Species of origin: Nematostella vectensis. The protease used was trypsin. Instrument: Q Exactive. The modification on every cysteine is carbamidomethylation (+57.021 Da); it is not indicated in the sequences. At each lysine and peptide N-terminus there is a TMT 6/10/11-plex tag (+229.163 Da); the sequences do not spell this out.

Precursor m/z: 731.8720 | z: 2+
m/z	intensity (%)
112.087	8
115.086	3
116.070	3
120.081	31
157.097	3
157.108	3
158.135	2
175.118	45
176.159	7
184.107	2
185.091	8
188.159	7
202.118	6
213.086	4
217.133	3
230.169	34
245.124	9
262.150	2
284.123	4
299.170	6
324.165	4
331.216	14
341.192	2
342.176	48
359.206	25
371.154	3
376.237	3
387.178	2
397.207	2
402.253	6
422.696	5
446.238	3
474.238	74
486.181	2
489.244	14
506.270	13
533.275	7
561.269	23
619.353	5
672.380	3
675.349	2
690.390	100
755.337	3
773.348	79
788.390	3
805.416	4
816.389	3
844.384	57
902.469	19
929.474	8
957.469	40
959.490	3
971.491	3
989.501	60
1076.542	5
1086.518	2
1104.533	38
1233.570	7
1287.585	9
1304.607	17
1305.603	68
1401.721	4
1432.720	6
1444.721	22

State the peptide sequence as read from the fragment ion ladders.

The precursor m/z of 731.8720 at charge 2+ translates to a neutral mass of 1461.729 Da.

The y ions, taken from the C-terminus, build up from water plus a proton (19.018):
y1 175.118: +156.100 = R
y2 262.150: +87.032 = S
y4 506.270: +244.120 = a gap consistent with F + P, or L/I + M
y5 619.353: +113.083 = L/I
y6 690.390: +71.037 = A
y7 805.416: +115.026 = D
y8 902.469: +97.053 = P
y9 989.501: +87.032 = S
Remainder from the last y ion to MH+: 473.24 = a gap consistent with D + E, or M(+15.99) + P, after taking off the terminal +229.16

b series, reading in from the N-terminus, initial value a proton (1.007):
b2 474.238: +473.231 = a gap consistent with D + E, after taking off the terminal +229.16
b3 561.269: +87.031 = S
b5 773.348: +212.079 = a gap consistent with D + P
b6 844.384: +71.036 = A
b7 957.469: +113.085 = L/I
b8 1104.533: +147.064 = F
Delta mass, final b ion to full peptide (MH+ minus water): 340.19 = unidentified residues

Given the precursor mass, the b ion at 1104.533 and the y ion at 262.150 break bonds that are 97.06 apart: P

The steps fix {473.231}SPDALFPSR, where a mass stands for residues that they leave open. I and L are not distinguished.

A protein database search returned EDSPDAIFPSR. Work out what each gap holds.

473.231 Da is (tmt)-ED, whose residues add up to 473.232.
Its calculated mass is 1461.730 Da, and the precursor gives 1461.729.

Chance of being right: 99%
Matched peaks:
- 112.087: R-NH3 immonium
- 120.081: F immonium
- 157.097: int(SP-CO)
- 157.108: y1-H2O
- 175.118: y1
- 185.091: int(SP)
- 213.086: int(PD)
- 230.169: tag ion
- 245.124: y2-NH3
- 262.150: y2
- 284.123: int(PDA)
- 331.216: a1
- 341.192: y3-H2O
- 342.176: y3-NH3
- 371.154: int(SPDA)
- 397.207: int(PDAI)
- 446.238: a2
- 474.238: b2
- 489.244: y4-NH3
- 506.270: y4
- 533.275: a3
- 561.269: b3
- 619.353: y5
- 672.380: y6-H2O
- 690.390: y6
- 755.337: b5-H2O
- 773.348: b5
- 788.390: y7-NH3
- 805.416: y7
- 816.389: a6
- 844.384: b6
- 902.469: y8
- 929.474: a7
- 957.469: b7
- 971.491: y9-H2O
- 989.501: y9
- 1076.542: a8
- 1086.518: b8-H2O
- 1104.533: b8